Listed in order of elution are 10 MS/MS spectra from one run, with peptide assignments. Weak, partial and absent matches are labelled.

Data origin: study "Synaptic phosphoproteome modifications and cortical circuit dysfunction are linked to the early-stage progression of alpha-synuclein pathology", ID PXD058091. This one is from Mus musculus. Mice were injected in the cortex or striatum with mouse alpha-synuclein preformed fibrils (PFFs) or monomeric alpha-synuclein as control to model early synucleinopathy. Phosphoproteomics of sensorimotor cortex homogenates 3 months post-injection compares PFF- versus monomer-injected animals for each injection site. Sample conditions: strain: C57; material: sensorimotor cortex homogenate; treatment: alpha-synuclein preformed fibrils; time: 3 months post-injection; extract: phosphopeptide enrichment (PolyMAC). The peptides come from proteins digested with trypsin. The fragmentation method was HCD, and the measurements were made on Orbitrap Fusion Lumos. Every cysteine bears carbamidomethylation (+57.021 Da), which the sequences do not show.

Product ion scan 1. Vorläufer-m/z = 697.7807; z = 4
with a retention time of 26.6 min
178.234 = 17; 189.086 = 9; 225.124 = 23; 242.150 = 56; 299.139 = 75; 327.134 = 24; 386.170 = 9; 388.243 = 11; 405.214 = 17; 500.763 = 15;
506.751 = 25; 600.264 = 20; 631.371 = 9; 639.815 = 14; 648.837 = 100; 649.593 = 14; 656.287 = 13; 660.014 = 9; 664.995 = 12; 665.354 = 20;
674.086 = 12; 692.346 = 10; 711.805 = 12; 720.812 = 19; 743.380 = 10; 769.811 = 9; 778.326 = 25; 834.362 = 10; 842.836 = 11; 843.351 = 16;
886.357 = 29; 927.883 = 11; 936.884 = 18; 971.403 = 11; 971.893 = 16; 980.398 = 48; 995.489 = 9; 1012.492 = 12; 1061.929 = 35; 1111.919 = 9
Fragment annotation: 388.24 is y3 | 631.37 is y5 | 1012.49 is y8 | 506.75 is y8²⁺ | 242.15 is b2 | 405.21 is b3 | 656.29 is y11-H3PO4²⁺ | 720.81 is y12-H3PO4²⁺ | 778.33 is y13-H3PO4²⁺ | 842.84 is y14-H3PO4²⁺ | 886.36 is y15-H3PO4²⁺ | 936.88 is y16-H3PO4²⁺ | 980.40 is y17-H3PO4²⁺ | 1061.93 is y18-H3PO4²⁺ | 225.12 is b2-NH3 | 189.09 is internal-ST | 299.14 is internal-YY-CO | 327.13 is internal-YY
Proposed sequence: LQYYYSTSEDEDS(ph)DHEDKDRGR (very high)
Theoretical neutral mass: 2787.0933 Da
Intensity explained: 56%
Cleavages seen: 5 of 21
Source protein: Phosducin-like protein (Pdcl, Q9DBX2)

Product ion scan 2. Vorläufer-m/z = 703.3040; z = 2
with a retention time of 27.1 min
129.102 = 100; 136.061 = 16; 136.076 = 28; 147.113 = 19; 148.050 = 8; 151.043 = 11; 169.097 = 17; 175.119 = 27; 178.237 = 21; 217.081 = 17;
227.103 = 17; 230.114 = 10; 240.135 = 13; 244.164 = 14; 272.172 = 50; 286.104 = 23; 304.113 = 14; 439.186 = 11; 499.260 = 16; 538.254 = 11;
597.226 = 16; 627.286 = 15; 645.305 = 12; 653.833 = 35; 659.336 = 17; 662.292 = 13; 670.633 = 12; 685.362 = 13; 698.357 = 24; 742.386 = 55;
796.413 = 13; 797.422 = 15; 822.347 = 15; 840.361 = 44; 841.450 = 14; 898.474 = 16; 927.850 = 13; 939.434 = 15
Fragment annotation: 175.12 is y1 | 272.17 is y2 | 840.36 is y8 | 939.43 is y9 | 217.08 is b2 | 304.11 is b3 | 499.26 is y5-H3PO4 | 685.36 is y7-H3PO4 | 742.39 is y8-H3PO4 | 822.35 is y8-H2O | 841.45 is y9-H3PO4 | 286.10 is b3-H2O | 136.08 is imm Y
Proposed sequence: ESSYVGSVGTS(ph)PR (high); or ESSYVGSVGT(ph)SPR (very low)
Theoretical neutral mass: 1404.5922 Da
Intensity explained: 41%
Cleavages seen: 6 of 12
Source protein: Frmpd3 (Frmpd3, A0A3G0YW97)

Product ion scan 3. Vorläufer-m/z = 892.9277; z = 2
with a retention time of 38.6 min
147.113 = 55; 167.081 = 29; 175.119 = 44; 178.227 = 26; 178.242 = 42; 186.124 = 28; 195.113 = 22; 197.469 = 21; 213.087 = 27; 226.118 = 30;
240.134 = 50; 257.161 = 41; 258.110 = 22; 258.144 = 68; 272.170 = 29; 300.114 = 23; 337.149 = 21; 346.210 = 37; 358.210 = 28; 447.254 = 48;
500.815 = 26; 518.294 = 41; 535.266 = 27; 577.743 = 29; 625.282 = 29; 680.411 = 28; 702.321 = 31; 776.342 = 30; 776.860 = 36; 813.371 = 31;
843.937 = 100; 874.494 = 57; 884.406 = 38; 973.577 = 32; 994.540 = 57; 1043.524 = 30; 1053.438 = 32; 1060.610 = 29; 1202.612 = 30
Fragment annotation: 147.11 is y1 | 346.21 is y3 | 447.25 is y4 | 518.29 is y5 | 874.49 is y9 | 973.58 is y10 | 1060.61 is y11 | 186.12 is b2 | 1053.44 is b10 | 577.74 is b11²⁺ | 257.16 is y2-H2O | 258.14 is y2-NH3 | 813.37 is b8-H3PO4 | 625.28 is b12-H2O²⁺ | 843.94 is prec-H3PO4²⁺ | 884.41 is prec-NH3²⁺ | 258.11 is internal-EQ
Proposed sequence: KGS(ph)EQDSVAATLATAQK (high); or KGSEQDS(ph)VAATLATAQK (very low)
Theoretical neutral mass: 1783.8353 Da
Intensity explained: 51%
Cleavages seen: 10 of 16
Source protein: Coiled-coil and C2 domain-containing protein 1B (Cc2d1b, Q8BRN9)

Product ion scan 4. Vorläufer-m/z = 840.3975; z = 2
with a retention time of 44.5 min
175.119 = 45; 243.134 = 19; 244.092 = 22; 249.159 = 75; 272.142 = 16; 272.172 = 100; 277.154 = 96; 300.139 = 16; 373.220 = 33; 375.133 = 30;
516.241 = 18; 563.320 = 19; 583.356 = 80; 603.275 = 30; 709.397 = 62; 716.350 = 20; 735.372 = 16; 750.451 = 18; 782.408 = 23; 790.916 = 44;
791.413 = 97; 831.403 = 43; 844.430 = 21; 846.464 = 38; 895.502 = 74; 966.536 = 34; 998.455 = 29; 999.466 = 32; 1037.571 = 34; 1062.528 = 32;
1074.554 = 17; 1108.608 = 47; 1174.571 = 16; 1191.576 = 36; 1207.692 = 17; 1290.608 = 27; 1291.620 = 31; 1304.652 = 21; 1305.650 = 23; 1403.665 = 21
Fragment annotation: 895.50 is y8 | 966.54 is y9 | 1037.57 is y10 | 1108.61 is y11 | 1207.69 is y12 | 244.09 is b3-H3PO4 | 375.13 is b4-H3PO4 | 791.41 is prec-H3PO4²⁺
Proposed sequence: S(ph)SSMVAAAPSLVNTHK (moderate); or SSS(ph)MVAAAPSLVNTHK (very low); or SS(ph)SMVAAAPSLVNTHK (very low); or IYLES(ph)EHGSPLTPR via the M+1 peak (very low)
Source protein: Protein unc-80 homolog (Unc80, Q8BLN6)

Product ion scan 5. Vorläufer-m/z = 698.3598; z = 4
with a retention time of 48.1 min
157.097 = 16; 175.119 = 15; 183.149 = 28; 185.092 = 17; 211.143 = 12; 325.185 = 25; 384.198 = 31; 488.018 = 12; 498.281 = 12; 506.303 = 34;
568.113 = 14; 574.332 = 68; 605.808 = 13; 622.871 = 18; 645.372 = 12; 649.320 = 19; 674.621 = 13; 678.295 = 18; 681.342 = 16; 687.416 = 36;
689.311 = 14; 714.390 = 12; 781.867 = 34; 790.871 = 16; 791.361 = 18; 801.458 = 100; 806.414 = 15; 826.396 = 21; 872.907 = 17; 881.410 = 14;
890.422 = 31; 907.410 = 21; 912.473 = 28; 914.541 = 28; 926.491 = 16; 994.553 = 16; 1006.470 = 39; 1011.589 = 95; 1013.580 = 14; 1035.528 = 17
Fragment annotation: 574.33 is y5 | 687.42 is y6 | 801.46 is y7 | 914.54 is y8 | 1011.59 is y9 | 506.30 is y9²⁺ | 678.30 is b6 | 907.41 is b8 | 1006.47 is b9 | 790.87 is b14²⁺ | 826.40 is b15²⁺ | 890.42 is b16²⁺ | 994.55 is y9-NH3 | 384.20 is b4-H3PO4 | 781.87 is b14-H2O²⁺ | 881.41 is b16-H2O²⁺ | 183.15 is internal-PL-CO | 211.14 is internal-PL | 325.19 is internal-PLN
Proposed sequence: RGTS(ph)PVTQVKDETTAQPLNLSSRPK (moderate); or RGT(ph)SPVTQVKDETTAQPLNLSSRPK (very low)
Source protein: Transcription factor SOX-6 (Sox6, P40645)

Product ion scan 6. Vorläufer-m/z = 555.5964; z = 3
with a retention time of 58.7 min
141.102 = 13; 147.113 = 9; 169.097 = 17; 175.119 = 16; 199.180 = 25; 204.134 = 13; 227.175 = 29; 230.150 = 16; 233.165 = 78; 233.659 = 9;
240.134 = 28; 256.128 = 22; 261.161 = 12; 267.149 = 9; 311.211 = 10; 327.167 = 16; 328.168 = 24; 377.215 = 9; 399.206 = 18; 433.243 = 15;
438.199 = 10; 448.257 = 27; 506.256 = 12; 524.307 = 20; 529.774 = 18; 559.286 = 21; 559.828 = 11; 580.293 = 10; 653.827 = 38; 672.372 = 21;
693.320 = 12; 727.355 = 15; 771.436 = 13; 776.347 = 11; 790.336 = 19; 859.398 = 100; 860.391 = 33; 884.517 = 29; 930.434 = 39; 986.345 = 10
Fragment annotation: 147.11 is y1 | 204.13 is y2 | 433.24 is y5 | 693.32 is y7 | 776.35 is y14²⁺ | 261.16 is b2 | 859.40 is y9-H3PO4 | 930.43 is y10-H3PO4 | 529.77 is y11-H3PO4²⁺ | 580.29 is y12-H3PO4²⁺ | 653.83 is y13-H3PO4²⁺ | 727.36 is y14-H3PO4²⁺ | 233.17 is a2 | 141.10 is internal-AP-CO | 169.10 is internal-AP | 230.15 is internal-TK | 377.22 is internal-FTK | 448.26 is internal-FTKA
Proposed sequence: LFFTKAPS(ph)MEGTAGK (very high)
Theoretical neutral mass: 1663.7681 Da
Intensity explained: 53%
Cleavages seen: 6 of 14
Source protein: Disks large-associated protein 4 (Dlgap4, B1AZP2)

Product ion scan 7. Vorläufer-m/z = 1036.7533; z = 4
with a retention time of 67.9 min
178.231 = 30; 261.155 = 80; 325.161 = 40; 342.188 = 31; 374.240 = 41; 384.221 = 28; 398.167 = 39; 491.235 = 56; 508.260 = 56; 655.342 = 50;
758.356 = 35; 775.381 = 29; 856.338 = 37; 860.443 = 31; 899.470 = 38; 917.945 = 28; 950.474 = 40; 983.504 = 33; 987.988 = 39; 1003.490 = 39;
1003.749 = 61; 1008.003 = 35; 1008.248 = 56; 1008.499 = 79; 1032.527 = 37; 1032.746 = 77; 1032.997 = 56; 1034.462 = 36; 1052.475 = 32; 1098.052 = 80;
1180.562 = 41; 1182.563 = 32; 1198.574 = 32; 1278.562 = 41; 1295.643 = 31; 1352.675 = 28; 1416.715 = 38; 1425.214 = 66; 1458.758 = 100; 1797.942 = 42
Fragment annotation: 261.16 is y2 | 374.24 is y3 | 1458.76 is y12 | 1797.94 is y15 | 899.47 is y15²⁺ | 1098.05 is y19²⁺ | 1425.21 is y26²⁺ | 950.47 is y26³⁺ | 342.19 is b3 | 983.50 is y17-NH3²⁺ | 1416.72 is y26-NH3²⁺ | 325.16 is b3-NH3 | 508.26 is b5-H3PO4 | 1278.56 is b24-NH3²⁺ | 384.22 is internal-PASK | 398.17 is internal-PDGQ
Proposed sequence: QGRPS(ph)PTS(ph)PVKPSSPASKPDGQPELPLTDREMEILNK (low); or QGRPS(ph)PT(ph)SPVKPSSPASKPDGQPELPLTDREMEILNK (very low)

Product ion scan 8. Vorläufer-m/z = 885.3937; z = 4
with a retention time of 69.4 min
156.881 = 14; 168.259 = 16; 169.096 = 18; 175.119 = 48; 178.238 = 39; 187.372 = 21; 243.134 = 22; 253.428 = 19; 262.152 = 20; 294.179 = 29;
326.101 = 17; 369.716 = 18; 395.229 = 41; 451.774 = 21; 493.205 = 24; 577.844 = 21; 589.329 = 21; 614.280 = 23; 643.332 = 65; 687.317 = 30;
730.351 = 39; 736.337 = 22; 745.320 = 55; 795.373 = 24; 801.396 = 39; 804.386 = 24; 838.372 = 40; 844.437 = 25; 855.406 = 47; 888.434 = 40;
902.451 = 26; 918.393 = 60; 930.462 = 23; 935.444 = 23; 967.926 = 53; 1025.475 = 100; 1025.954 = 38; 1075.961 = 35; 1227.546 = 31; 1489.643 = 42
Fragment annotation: 175.12 is y1 | 262.15 is y2 | 643.33 is y5 | 730.35 is y6 | 801.40 is y7 | 888.43 is y8 | 1025.48 is y9 | 1227.55 is y11 | 614.28 is y11²⁺ | 745.32 is y13²⁺ | 838.37 is y15²⁺ | 918.39 is y16²⁺ | 967.93 is y17²⁺ | 1075.96 is y19²⁺ | 493.21 is b4 | 687.32 is b6 | 855.41 is b8 | 1489.64 is b15 | 294.18 is b3-H3PO4 | 395.23 is b4-H3PO4 | 589.33 is b6-H3PO4 | 169.10 is internal-PA
Proposed sequence: T(ph)PLTPPPASGTSSNTDVCSVFDSDHSASPFHSR (moderate); or TPLT(ph)PPPASGTSSNTDVCSVFDSDHSASPFHSR (very low)

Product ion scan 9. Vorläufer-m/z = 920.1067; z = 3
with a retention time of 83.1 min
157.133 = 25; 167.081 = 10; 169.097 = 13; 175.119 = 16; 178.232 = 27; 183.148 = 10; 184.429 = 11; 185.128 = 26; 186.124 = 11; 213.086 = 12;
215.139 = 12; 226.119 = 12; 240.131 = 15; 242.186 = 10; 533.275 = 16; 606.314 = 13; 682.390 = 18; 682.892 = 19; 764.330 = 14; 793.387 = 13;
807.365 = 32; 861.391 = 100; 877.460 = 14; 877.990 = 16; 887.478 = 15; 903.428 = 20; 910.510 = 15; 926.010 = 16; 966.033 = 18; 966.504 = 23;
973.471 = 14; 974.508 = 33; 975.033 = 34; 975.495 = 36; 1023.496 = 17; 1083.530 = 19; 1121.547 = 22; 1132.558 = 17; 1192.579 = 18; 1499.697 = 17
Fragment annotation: 175.12 is y1 | 533.28 is y5 | 764.33 is y7 | 861.39 is y8 | 1121.55 is y10 | 1192.58 is y11 | 185.13 is b2 | 903.43 is b9 | 157.13 is a2
Proposed sequence: AIGTACTLDKLSS(ph)PAAFLPACSSPSR (moderate); or AIGTACTLDKLS(ph)SPAAFLPACSSPSR (very low)
Source protein: C2 domain-containing protein 5 (C2cd5, Q7TPS5)

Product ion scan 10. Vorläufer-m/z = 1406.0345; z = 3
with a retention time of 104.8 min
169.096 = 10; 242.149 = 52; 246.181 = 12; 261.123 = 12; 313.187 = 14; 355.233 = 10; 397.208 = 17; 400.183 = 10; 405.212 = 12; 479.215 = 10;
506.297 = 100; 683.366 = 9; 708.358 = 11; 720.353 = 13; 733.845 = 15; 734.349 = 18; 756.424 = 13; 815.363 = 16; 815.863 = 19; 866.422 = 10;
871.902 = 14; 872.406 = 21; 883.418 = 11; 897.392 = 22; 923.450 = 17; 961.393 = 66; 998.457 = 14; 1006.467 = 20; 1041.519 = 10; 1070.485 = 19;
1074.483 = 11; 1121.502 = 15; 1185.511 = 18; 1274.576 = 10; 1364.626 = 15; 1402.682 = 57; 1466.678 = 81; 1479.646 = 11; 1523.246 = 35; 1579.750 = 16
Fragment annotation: 246.18 is y2 | 506.30 is y4 | 708.36 is y6 | 866.42 is y8 | 923.45 is y9 | 1070.49 is y10 | 1185.51 is y11 | 1466.68 is y14 | 733.85 is y14²⁺ | 1579.75 is y15 | 242.15 is b2 | 405.21 is b3 | 720.35 is b6 | 883.42 is b7 | 998.46 is b8 | 1121.50 is y11-CH4SO | 1402.68 is y14-CH4SO | 169.10 is internal-PA | 261.12 is internal-PY | 313.19 is internal-IQA | 355.23 is internal-QLL | 397.21 is internal-PALD | 400.18 is internal-QAAE | 479.22 is internal-YSLD | 734.35 is y14²⁺ iso1
Proposed sequence: LQYSLDYDFQNNQLLVGIIQAAELPALDM(ox)GGTSDPYVK (high)
Theoretical neutral mass: 4215.0722 Da
Intensity explained: 66%
Cleavages seen: 14 of 37
Source protein: Synaptotagmin-1 (Syt1, P46096)